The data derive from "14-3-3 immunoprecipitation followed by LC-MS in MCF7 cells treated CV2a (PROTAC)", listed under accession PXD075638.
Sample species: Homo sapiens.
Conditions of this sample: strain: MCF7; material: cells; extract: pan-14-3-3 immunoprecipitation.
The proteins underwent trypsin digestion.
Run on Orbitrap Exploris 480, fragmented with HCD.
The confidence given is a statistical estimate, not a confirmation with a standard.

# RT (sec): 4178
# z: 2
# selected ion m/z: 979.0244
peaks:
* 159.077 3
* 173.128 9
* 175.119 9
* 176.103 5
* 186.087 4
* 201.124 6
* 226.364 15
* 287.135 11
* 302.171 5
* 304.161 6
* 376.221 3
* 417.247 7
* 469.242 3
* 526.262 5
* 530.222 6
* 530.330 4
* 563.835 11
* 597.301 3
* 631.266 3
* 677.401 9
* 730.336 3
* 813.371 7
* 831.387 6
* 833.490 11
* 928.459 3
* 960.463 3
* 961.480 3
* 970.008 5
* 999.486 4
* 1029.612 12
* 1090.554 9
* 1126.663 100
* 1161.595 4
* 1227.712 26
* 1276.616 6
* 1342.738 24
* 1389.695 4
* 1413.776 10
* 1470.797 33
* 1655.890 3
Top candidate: SITGQGADTPPVGVFIIER (confidence 0.99)
Modified residues: none | Elemental formula: C87H141N23O28 | Monoisotopic mass: 1956.0316 Da | Mass error: +1.3 ppm | Matched intensity: 82% | Species: Homo sapiens | Measured neutral mass: 1956.034 Da | Specificity: one end was not made by the enzyme
Assigned peaks: {"y10": 1126.663, "y14": 1470.797, "y11": 1227.712, "y12": 1342.738, "y9": 1029.612, "y7": 833.490, "y2-NH3": 287.135, "y10^2+": 563.835, "y13": 1413.776, "y5": 677.401, "a2": 173.128, "y1": 175.119, "y3": 417.247, "b9-H2O": 813.371, "b2": 201.124, "b9": 831.387, "y2": 304.161, "b6-H2O": 526.262, "b3": 302.171, "internal GQ": 186.087, "y4": 530.330, "b8": 730.336, "internal TG": 159.077, "y16": 1655.890, "b7-H2O": 597.301, "b5-H2O": 469.242}